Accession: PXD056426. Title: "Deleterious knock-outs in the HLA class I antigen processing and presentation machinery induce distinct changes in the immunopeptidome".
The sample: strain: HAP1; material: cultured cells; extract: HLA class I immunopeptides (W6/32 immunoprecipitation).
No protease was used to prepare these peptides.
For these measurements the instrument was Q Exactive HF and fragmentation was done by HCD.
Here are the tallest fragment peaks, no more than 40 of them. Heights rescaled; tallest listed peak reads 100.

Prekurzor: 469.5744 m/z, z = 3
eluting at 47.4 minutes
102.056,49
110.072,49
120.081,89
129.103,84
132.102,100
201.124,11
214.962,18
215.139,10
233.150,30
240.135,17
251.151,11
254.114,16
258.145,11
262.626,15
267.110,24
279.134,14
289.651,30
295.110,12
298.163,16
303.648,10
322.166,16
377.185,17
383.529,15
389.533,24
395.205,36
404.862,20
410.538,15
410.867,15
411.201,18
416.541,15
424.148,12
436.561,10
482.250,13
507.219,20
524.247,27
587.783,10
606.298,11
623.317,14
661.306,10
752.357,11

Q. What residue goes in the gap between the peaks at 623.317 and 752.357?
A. Measured gap 129.040 versus residue mass 129.043: a match to glutamate (E).

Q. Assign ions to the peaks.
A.
  132.10 y(1) +L
  233.15 y(2) +T
  258.15 b(2) +KE
  395.21 b(3) +H
  524.25 b(4) +E
  262.63 b(4)++
  623.32 b(5) +V
  752.36 b(6) +E
  587.78 b(9)++ +KM[+15.9949]F
  215.14 y(2)-H2O
  240.14 b(2)-H2O
  507.22 b(4)-NH3
  254.11 b(4)-NH3++
  303.65 b(5)-NH3++
  267.11 internal EH
  295.11 internal M[+15.9949]F
  102.06 immonium E
  110.07 immonium H
  120.08 immonium F

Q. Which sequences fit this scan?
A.
#1 KEHEVEKM[+15.9949]FTL: secure, 99%

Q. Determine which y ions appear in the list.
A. y1 and y2.

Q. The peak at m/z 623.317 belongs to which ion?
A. For m/z 623.317, the assignment is b(5): the first 5 residues (KEHEV), charge 1+.

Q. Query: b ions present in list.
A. b2, b3, b4, b5, b6 and b9.

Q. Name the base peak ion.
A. The annotation at m/z 132.102 is y(1), which stands for the last residue (L), charge 1+.